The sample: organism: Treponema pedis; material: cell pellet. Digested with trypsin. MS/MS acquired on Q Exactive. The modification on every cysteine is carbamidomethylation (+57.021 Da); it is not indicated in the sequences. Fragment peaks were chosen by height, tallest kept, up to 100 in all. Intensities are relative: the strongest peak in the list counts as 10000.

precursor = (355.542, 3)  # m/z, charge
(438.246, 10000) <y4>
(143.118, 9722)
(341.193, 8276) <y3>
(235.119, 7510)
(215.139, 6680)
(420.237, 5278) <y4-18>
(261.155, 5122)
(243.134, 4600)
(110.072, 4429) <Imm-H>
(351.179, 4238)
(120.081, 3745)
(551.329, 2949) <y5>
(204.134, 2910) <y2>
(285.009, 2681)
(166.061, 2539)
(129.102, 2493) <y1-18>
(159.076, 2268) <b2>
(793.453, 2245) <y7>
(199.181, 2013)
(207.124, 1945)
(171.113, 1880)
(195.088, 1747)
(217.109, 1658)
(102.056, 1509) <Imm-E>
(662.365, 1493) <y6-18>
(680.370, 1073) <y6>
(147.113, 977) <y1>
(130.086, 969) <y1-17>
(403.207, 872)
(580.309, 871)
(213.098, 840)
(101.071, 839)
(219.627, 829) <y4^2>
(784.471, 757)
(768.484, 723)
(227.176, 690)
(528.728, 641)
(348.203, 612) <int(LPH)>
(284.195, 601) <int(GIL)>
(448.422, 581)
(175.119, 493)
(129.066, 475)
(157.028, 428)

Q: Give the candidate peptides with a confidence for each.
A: TGILELPHGK [99%]

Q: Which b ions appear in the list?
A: b2.

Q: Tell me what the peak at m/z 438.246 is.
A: The ion y4 accounts for m/z 438.246: the last 4 residues (PHGK), charge 1+.